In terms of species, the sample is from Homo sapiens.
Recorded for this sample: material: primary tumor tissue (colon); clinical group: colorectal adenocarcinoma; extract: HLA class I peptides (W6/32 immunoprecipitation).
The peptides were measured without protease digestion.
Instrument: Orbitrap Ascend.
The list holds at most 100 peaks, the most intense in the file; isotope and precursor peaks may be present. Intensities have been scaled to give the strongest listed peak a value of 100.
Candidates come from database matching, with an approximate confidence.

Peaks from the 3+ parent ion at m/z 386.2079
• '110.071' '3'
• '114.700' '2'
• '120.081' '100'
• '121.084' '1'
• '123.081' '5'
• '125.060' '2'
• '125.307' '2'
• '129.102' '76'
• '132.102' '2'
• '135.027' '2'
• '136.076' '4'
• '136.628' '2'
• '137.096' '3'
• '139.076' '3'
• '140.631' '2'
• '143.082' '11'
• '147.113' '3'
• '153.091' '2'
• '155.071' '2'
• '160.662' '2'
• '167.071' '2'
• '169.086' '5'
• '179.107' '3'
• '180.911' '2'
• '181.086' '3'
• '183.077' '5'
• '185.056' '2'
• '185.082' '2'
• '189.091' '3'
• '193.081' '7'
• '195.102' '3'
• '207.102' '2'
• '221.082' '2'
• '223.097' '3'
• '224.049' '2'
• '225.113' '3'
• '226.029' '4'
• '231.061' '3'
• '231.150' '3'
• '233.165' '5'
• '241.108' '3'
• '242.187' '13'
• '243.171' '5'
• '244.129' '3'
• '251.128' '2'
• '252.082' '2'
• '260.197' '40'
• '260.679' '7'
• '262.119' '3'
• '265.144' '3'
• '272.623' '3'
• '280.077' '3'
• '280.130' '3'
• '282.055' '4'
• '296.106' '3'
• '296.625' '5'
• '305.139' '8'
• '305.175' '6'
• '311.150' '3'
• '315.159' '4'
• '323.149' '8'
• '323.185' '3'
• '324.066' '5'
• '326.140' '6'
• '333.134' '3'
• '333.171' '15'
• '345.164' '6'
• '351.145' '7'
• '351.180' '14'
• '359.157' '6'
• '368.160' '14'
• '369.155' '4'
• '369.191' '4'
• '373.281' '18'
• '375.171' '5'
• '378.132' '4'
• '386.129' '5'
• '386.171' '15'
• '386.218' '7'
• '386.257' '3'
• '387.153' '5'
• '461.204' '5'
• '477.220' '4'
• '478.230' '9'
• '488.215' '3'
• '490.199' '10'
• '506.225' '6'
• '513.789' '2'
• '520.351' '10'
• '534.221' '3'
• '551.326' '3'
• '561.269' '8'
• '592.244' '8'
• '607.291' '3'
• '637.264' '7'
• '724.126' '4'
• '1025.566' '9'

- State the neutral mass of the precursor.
  1155.602 Da [(m/z − 1.00728) × 3].

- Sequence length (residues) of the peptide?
  It has 9 residues.

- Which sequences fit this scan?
  MKDDFFIKI [99%]

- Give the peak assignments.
  y1 (132.102) | y2 (260.197) | y3 (373.281) | y4 (520.351) | y4++ (260.679) | y8 (1025.566) | b3 (375.171) | b4 (490.199) | b5 (637.264) | y2-H2O (242.187) | y2-NH3 (243.171) | internal KDD (359.157) | internal DDF (378.132) | internal KDDF (506.225) | F immonium (120.081) | F immonium isotope (121.084)

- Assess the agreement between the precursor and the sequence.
  The calculated m/z comes out at 386.2072, for an error of +1.8 ppm.

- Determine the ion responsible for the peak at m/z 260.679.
  The signal at m/z 260.679 is annotated y4++: the last 4 residues (FIKI), charge 2+.